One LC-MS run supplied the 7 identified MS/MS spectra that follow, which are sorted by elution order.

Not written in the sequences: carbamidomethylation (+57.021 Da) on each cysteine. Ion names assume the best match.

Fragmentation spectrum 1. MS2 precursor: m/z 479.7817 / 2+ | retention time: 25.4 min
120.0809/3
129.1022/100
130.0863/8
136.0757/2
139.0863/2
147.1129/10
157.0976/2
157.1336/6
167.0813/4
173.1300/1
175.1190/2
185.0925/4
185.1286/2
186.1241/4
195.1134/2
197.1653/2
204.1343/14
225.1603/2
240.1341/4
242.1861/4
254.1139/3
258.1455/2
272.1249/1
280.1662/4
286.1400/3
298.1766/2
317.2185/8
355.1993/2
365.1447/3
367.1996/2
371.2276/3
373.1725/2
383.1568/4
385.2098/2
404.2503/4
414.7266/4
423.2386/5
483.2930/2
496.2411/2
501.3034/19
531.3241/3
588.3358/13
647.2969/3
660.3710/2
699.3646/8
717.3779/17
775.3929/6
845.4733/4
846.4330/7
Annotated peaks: 129.1022 (y1-H2O), 130.0863 (y1-NH3), 147.1129 (y1), 186.1241 (y2-H2O), 204.1343 (y2), 225.1603 (b2-NH3), 240.1341 (internal SLG-H2O), 242.1861 (b2), 254.1139 (internal SPS-H2O), 258.1455 (internal SLG), 272.1249 (internal SPS), 280.1662 (internal PSL-H2O), 298.1766 (internal PSL), 317.2185 (y3), 355.1993 (internal PSLG), 371.2276 (b3), 385.2098 (internal SPSL), 404.2503 (y4), 414.7266 (y8-NH3^2), 423.2386 (y8^2), 483.2930 (y5-H2O), 501.3034 (y5), 588.3358 (y6), 699.3646 (y7-H2O), 717.3779 (y7), 845.4733 (y8)
Ranked matches:
- LKESPSLGK | confident, 99%
Modifications: none
Theoretical neutral mass: 957.5495 Da
Explained intensity: 78%
Backbone bonds with an ion: 8 of 8
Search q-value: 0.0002
Taxon: Treponema denticola

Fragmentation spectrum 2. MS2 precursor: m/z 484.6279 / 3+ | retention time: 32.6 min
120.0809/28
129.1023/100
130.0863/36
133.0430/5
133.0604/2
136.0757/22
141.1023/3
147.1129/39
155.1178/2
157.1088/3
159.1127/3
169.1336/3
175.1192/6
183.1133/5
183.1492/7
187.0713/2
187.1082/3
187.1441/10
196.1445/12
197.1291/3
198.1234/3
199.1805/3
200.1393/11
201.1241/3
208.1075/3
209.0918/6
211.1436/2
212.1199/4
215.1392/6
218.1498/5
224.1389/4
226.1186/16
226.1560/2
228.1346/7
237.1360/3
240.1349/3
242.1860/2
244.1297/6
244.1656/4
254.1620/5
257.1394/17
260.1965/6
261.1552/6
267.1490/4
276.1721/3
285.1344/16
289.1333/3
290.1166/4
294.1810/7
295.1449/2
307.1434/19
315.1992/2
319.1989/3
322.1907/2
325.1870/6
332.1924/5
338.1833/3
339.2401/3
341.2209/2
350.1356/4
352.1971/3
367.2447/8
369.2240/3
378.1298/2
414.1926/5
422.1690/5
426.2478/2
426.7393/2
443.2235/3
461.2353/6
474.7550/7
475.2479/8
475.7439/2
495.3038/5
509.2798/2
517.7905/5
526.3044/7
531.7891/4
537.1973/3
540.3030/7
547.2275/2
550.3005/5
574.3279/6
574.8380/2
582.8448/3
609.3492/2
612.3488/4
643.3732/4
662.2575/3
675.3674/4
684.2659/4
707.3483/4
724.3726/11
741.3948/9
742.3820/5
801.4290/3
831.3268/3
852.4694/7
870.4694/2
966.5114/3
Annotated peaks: 129.1023 (y1-H2O), 130.0863 (y1-NH3), 147.1129 (y1), 175.1192 (b3-H2O^2), 187.1441 (y3^2), 237.1360 (b2-NH3), 242.1860 (y2-H2O), 254.1620 (b2), 260.1965 (y2), 341.2209 (internal NII), 367.2447 (b3), 426.7393 (b7^2), 474.7550 (b8-H2O^2), 475.2479 (b8-NH3^2), 495.3038 (b4), 531.7891 (b9-NH3^2), 540.3030 (b9^2), 609.3492 (b5), 707.3483 (b6-NH3), 724.3726 (b6), 852.4694 (b7), 966.5114 (b8)
Ranked matches:
- RPIQNDKNIIIK | confident, 99%
Modifications: none
Theoretical neutral mass: 1450.8620 Da
Explained intensity: 41%
Backbone bonds with an ion: 10 of 11
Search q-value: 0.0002
Taxon: Treponema denticola
Likely also present: HFFDDCK/2 at m/z 484.70, with 285.1344 (b2), 307.1434 (y2), 422.1690 (y3), 537.1973 (y4), 547.2275 (b4), 662.2575 (b5), 684.2659 (y5)

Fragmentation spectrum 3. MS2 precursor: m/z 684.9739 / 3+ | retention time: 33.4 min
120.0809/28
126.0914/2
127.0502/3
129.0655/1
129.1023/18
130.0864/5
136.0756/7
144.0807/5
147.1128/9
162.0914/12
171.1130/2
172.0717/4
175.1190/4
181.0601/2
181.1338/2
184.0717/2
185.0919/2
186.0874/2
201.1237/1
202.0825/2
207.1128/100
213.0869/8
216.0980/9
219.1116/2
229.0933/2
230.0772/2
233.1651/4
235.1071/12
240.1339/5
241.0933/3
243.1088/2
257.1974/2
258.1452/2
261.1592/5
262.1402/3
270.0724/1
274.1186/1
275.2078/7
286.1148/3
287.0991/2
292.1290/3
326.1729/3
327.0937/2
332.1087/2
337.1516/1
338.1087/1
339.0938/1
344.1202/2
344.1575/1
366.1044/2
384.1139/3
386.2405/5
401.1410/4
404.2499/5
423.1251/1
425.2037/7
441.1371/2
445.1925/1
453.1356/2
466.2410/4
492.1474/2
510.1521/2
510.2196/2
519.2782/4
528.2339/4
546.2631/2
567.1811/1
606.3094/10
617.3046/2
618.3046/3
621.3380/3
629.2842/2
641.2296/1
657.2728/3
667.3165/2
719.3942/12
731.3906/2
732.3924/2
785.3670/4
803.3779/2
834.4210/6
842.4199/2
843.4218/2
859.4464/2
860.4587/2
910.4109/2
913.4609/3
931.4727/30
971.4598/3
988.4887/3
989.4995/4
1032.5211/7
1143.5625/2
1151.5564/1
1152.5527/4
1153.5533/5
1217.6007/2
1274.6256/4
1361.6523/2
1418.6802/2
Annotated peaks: 120.0809 (F immonium), 129.1023 (y1-H2O), 130.0864 (y1-NH3), 147.1128 (y1), 172.0717 (internal GN), 184.0717 (internal GSG-H2O), 185.0919 (internal PD-CO), 186.0874 (internal GQ), 201.1237 (internal LS), 202.0825 (internal GSG), 207.1128 (a2), 213.0869 (internal PD), 229.0933 (internal GGN), 230.0772 (internal ND), 235.1071 (b2), 240.1339 (internal EK-H2O), 243.1088 (internal GGQ), 257.1974 (y2-H2O), 258.1452 (internal EK), 274.1186 (b3-H2O), 275.2078 (y2), 286.1148 (internal GGGN), 287.0991 (internal GND), 292.1290 (b3), 326.1729 (internal PDL), 332.1087 (internal SDE), 344.1202 (internal GGND), 344.1575 (internal GGQT), 386.2405 (y3-H2O), 404.2499 (y3), 445.1925 (internal LSDE), 466.2410 (y8^2), 519.2782 (y4), 528.2339 (internal PDLSD), 606.3094 (y5), 657.2728 (internal PDLSDE), 719.3942 (y6), 834.4210 (y7), 913.4609 (y8-H2O), 931.4727 (y8), 1032.5211 (y9), 1143.5625 (y10-NH3), 1217.6007 (y11), 1274.6256 (y12), 1361.6523 (y13), 1418.6802 (y14)
Ranked matches:
- SFGGGNDGSGGQTPDLSDEKK | confident, 99%
Modifications: none
Theoretical neutral mass: 2051.9032 Da
Explained intensity: 68%
Backbone bonds with an ion: 15 of 20
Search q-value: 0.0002
Taxon: Treponema denticola

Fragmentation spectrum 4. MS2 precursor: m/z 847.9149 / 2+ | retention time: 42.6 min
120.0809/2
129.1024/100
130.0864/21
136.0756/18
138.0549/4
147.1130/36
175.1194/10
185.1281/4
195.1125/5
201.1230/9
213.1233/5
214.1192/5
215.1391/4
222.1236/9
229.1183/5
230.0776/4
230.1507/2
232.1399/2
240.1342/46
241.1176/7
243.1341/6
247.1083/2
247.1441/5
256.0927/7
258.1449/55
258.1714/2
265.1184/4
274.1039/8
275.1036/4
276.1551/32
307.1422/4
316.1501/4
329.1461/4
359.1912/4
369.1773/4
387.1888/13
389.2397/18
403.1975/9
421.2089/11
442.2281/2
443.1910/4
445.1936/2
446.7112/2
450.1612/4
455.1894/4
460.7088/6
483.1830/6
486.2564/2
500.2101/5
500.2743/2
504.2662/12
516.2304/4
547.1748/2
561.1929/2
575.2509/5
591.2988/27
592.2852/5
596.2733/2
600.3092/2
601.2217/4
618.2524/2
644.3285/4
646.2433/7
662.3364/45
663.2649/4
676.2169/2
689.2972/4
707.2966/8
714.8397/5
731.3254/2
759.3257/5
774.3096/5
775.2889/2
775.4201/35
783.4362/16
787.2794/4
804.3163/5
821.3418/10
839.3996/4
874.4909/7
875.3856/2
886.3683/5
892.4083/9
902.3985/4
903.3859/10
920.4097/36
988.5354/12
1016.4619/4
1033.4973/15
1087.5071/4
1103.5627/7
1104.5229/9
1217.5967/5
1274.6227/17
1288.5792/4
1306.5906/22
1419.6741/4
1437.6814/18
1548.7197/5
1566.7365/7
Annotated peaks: 129.1024 (y1-H2O), 130.0864 (y1-NH3), 136.0756 (Y immonium), 147.1130 (y1), 185.1281 (internal IA), 201.1230 (internal DI-CO), 214.1192 (internal NV), 215.1391 (internal IE-CO), 229.1183 (internal DI), 230.0776 (internal ND), 230.1507 (a2), 240.1342 (b2-H2O), 241.1176 (b2-NH3), 243.1341 (internal IE), 256.0927 (internal ASD-H2O), 258.1449 (b2), 274.1039 (internal ASD), 276.1551 (y2), 316.1501 (internal SDI), 329.1461 (internal DNV), 387.1888 (internal IASD), 389.2397 (y3), 403.1975 (b3-H2O), 421.2089 (b3), 442.2281 (internal DNVI), 443.1910 (internal NDNV), 445.1936 (internal SDIE), 450.1612 (internal YGND), 460.7088 (b8^2), 486.2564 (y4-H2O), 504.2662 (y4), 575.2509 (b5-NH3), 591.2988 (y5), 644.3285 (y6-H2O), 662.3364 (y6), 707.2966 (b6), 775.4201 (y7), 804.3163 (b7-NH3), 821.3418 (b7), 839.3996 (p-NH3^2), 874.4909 (y8), 902.3985 (b8-H2O), 903.3859 (b8-NH3), 920.4097 (b8), 988.5354 (y9), 1016.4619 (b9-NH3), 1033.4973 (b9), 1087.5071 (b10-NH3), 1103.5627 (y10), 1104.5229 (b10), 1217.5967 (y11), 1274.6227 (y12), 1288.5792 (b12-H2O), 1306.5906 (b12), 1419.6741 (b13), 1437.6814 (y13), 1548.7197 (b14), 1566.7365 (y14)
Ranked matches:
- KEYGNDNVIASDIEK | confident, 99%
Modifications: none
Theoretical neutral mass: 1693.8159 Da
Explained intensity: 81%
Backbone bonds with an ion: 14 of 14
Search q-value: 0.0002
Taxon: Treponema denticola

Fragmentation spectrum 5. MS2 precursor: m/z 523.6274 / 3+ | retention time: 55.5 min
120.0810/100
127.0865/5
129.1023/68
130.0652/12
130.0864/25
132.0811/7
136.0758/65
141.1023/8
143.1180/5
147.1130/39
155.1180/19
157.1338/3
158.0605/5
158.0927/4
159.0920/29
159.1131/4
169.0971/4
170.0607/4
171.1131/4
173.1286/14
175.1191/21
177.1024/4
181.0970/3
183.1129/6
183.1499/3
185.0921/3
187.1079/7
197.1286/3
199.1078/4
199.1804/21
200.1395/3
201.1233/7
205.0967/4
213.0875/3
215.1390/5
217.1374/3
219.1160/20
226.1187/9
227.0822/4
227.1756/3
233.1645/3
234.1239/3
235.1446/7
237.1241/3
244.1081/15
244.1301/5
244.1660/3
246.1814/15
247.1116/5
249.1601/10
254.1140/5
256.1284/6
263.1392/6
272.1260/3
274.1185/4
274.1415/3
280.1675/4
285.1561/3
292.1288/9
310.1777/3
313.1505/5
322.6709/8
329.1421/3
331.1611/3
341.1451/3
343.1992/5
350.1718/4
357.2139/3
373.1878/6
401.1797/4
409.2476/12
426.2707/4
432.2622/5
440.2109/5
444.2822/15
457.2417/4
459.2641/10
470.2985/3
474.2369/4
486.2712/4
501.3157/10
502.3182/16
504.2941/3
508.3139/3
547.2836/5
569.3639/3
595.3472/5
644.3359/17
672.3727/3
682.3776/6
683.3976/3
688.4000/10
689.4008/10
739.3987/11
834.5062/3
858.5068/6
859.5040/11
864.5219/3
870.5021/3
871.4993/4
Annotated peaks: 120.0810 (F immonium), 129.1023 (y1-H2O), 130.0864 (y1-NH3), 136.0758 (Y immonium), 147.1130 (y1), 199.1804 (a2), 227.1756 (b2), 246.1814 (y2), 256.1284 (internal SSV-H2O), 274.1185 (internal FGS-H2O), 274.1415 (internal SSV), 292.1288 (internal FGS), 331.1611 (internal GSSV), 343.1992 (internal KDV), 350.1718 (internal SVY), 357.2139 (internal IKD), 409.2476 (y3), 457.2417 (internal KDVN), 470.2985 (b4), 508.3139 (y4), 569.3639 (b5), 595.3472 (y5), 682.3776 (y6), 739.3987 (y7)
Ranked matches:
- IIKDVNFGSSVYVK | confident, 99%
Modifications: none
Theoretical neutral mass: 1567.8610 Da
Explained intensity: 46%
Backbone bonds with an ion: 10 of 13
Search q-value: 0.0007
Taxon: Treponema denticola

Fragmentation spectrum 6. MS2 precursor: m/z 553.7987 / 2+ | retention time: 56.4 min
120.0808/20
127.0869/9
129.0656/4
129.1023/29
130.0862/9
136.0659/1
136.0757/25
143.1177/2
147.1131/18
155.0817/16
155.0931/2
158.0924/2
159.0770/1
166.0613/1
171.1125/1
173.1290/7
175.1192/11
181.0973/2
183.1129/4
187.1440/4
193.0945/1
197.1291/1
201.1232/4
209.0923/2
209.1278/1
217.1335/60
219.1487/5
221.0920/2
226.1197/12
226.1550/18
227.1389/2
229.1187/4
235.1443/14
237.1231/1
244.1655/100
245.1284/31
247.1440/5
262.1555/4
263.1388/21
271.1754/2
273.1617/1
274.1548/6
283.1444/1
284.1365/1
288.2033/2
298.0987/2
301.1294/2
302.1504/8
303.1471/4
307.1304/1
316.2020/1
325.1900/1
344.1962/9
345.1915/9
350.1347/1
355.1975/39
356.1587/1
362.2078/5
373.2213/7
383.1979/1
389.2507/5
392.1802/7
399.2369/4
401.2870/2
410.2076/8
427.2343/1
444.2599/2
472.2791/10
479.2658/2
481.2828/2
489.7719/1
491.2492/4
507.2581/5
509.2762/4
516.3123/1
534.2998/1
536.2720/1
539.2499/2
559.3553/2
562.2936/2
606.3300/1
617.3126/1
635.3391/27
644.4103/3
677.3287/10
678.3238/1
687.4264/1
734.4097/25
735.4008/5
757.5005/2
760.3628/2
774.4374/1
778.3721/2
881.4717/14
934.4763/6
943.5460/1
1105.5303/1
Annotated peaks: 120.0808 (F immonium), 127.0869 (internal GP-CO), 129.0656 (b2), 129.1023 (y1-H2O), 130.0862 (y1-NH3), 136.0757 (Y immonium), 147.1131 (y1), 155.0817 (internal GP), 201.1232 (internal VE-CO), 217.1335 (internal PF-CO), 219.1487 (internal FV-CO), 226.1197 (b3), 226.1550 (y2-H2O), 227.1389 (y2-NH3), 229.1187 (internal VE), 235.1443 (internal VY-CO), 244.1655 (y2), 245.1284 (internal PF), 247.1440 (internal FV), 263.1388 (internal VY), 302.1504 (internal GPF), 344.1962 (internal PFV), 355.1975 (y3-H2O), 362.2078 (internal VYV), 392.1802 (internal YVE), 410.2076 (internal FVY), 472.2791 (y4), 489.7719 (y8^2), 491.2492 (internal VYVE), 507.2581 (internal PFVY), 509.2762 (y9-H2O^2), 606.3300 (internal PFVYV), 617.3126 (b6-H2O), 635.3391 (y5), 734.4097 (y6), 881.4717 (y7)
Ranked matches:
- AGPFVYVEPK | confident, 99%
Modifications: none
Theoretical neutral mass: 1105.5808 Da
Explained intensity: 79%
Backbone bonds with an ion: 7 of 9
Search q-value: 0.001
Taxon: Treponema denticola

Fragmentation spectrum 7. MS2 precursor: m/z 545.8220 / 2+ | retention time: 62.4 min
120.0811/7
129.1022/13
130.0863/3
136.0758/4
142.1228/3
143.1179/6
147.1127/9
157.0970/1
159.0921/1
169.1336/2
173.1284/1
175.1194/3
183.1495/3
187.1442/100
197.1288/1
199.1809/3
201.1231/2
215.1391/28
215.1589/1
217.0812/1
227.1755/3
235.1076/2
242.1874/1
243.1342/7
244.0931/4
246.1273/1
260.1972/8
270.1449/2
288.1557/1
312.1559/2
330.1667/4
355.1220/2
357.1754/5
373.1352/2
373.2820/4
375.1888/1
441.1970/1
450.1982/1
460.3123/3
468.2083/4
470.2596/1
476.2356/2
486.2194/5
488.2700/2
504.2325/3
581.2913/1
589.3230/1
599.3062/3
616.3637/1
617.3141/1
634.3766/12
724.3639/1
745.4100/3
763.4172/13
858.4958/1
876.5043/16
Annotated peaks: 129.1022 (y1-H2O), 130.0863 (y1-NH3), 147.1127 (y1), 173.1284 (internal SL-CO), 187.1442 (a2), 197.1288 (b2-H2O), 199.1809 (internal LL-CO), 201.1231 (internal SL), 215.1391 (b2), 217.0812 (internal ES), 227.1755 (internal LL), 242.1874 (y2-H2O), 243.1342 (internal LE), 260.1972 (y2), 270.1449 (internal SSL-H2O), 288.1557 (internal SSL), 312.1559 (internal LES-H2O), 330.1667 (internal LES), 373.2820 (y3), 375.1888 (internal SSSL), 460.3123 (y4), 616.3637 (y6-H2O), 634.3766 (y6), 745.4100 (y7-H2O), 763.4172 (y7), 858.4958 (y8-H2O), 876.5043 (y8)
Ranked matches:
- TLLESSSLLK | confident, 99%
Modifications: none
Theoretical neutral mass: 1089.6281 Da
Explained intensity: 76%
Backbone bonds with an ion: 7 of 9
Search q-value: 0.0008
Taxon: Treponema denticola

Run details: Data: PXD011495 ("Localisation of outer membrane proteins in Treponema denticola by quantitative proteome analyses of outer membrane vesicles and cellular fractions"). The biological source of the sample is Treponema denticola ATCC 35405. Sample details: strain: ATCC 35405. Digestion: trypsin. Data were collected on Q Exactive.